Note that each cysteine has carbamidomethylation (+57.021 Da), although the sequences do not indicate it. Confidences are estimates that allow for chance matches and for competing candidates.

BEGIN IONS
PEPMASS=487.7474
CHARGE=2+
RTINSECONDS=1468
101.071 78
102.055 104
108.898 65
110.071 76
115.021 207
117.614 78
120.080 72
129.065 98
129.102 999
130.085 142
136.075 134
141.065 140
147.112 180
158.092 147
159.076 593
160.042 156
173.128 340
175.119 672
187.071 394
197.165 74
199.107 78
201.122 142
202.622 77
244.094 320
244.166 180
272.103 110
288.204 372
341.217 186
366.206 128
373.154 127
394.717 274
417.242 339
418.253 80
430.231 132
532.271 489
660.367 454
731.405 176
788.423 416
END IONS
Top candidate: DAGAKDELR
Conf.: confident, 99%
Formula: C39H67N13O16; Mass error: -2.7 ppm; Bond coverage: 8 of 8; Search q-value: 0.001; Residues the ladder does not order: none
Peak identities:
int AG-28 101.071
imm E 102.055
int AG 129.065
y1-17 158.092
a2 159.076
y1 175.119
b2 187.071
b3 244.094
y2 288.204
y6^2+ 366.206
y7^2+ 394.717
y3 417.242
y8^2+ 430.231
y4 532.271
y5 660.367
y6 731.405
y7 788.423

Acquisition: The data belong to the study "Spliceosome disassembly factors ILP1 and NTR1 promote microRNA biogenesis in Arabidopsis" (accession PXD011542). The sample was sourced from Arabidopsis thaliana. Recorded for this sample: material: flowers; genotype: ILP1-GFP transgenic; treatment: pull-down with ILP1-GFP bait; extract: GFP-Trap immunoprecipitate. Digestion enzyme: trypsin. Fragmentation was carried out by HCD, with LTQ Orbitrap Elite as the instrument.